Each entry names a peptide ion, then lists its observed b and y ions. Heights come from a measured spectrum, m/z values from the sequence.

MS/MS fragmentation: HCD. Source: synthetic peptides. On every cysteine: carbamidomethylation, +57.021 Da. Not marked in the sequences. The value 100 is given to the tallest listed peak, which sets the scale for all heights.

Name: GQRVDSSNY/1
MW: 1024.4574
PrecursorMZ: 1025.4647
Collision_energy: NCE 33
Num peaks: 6
186.087 10 b2
342.188 21 b3
441.257 5 b4
556.284 100 b5
643.316 6 b6
844.391 22 b8

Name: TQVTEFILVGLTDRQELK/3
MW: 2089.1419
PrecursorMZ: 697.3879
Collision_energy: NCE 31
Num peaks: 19
147.113 19 y1
230.114 100 b2
260.197 12 y2
329.182 13 b3
530.293 7 y9++
579.828 6 y10++
636.370 11 y11++
673.399 7 y5
692.912 11 y12++
766.446 32 y13++
830.967 15 y14++
881.491 90 y15++
889.474 12 y7
931.025 89 y16++
932.509 7 b8
995.054 6 y17++
1059.579 33 y9
1158.648 15 y10
1271.732 16 y11

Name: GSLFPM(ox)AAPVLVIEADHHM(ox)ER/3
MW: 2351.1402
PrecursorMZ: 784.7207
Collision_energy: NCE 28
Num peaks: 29
145.061 1 b2
175.119 3 y1
258.145 38 b3
304.162 1 y2
363.161 5 y5++
405.213 11 b4
451.197 2 y3
456.193 1 y7++
502.266 1 b5
520.714 1 y8++
577.256 1 y9++
588.256 4 y4
626.791 2 y10++
683.333 2 y11++
720.339 1 b7
725.315 8 y5
781.393 21 y13++
816.912 9 y14++
840.342 2 y6
852.430 17 y15++
911.379 2 y7
925.948 8 y16++
974.474 100 y17++
1040.421 4 y8
1048.009 3 y18++
1153.505 6 y9
1252.574 4 y10
1365.658 3 y11
1561.779 7 y13

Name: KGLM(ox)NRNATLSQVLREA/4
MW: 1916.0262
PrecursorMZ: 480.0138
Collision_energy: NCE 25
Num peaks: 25
244.645 7 y4++
294.179 7 y5++
334.843 3 b9+++
358.208 3 y6++
372.538 1 b10+++
375.199 17 y3
401.549 8 b11+++
401.725 4 y7++
444.235 2 b12+++
451.237 5 b8++
453.256 1 y12+++
458.267 1 y8++
488.283 100 y4
501.761 49 b9++
544.309 10 y10++
558.303 72 b10++
566.986 3 b15+++
587.351 71 y5
601.330 22 y11++
601.819 47 b11++
610.000 5 b16+++
665.848 76 b12++
715.410 20 y6
716.387 7 b6
802.442 6 y7

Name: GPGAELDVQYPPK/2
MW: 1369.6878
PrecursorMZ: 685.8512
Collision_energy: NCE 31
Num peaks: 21
147.113 6 y1
155.081 15 b2
212.103 18 b3
244.166 17 y2
283.140 14 b4
341.218 100 y3
412.183 7 b5
504.282 14 y4
525.267 3 b6
632.340 4 y5
640.294 2 b7
657.340 10 y12++
731.409 8 y6
739.362 1 b8
846.436 17 y7
867.421 3 b9
959.520 19 y8
1030.484 4 b10
1088.562 19 y9
1159.599 6 y10
1216.621 14 y11

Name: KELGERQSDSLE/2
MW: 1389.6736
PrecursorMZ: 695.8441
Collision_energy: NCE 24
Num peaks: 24
148.060 7 y1
258.145 5 b2
261.145 6 y2
348.177 5 y3
371.229 6 b3
428.250 1 b4
463.203 1 y4
464.746 1 b8++
522.259 27 b9++
550.235 1 y5
565.775 20 b10++
567.275 1 y10++
622.318 100 b11++
631.797 3 y11++
713.394 2 b6
834.395 4 y7
841.453 1 b7
928.485 1 b8
963.438 1 y8
1020.459 6 y9
1043.512 5 b9
1130.544 2 b10
1133.543 12 y10
1262.586 5 y11

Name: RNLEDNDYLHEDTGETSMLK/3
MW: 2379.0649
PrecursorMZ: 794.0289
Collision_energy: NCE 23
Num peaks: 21
147.113 38 y1
579.317 12 y5
624.282 100 y11++
628.305 37 b5
635.794 83 b10++
680.824 40 y12++
700.315 46 b11++
757.829 42 b12++
762.356 76 y13++
808.353 20 b13++
857.375 69 b7
876.891 44 y15++
901.385 16 b15++
951.909 13 b16++
981.456 31 y9
995.425 16 b17++
1020.438 17 b8
1110.498 58 y10
1117.487 51 b19++
1133.522 53 b9
1247.557 17 y11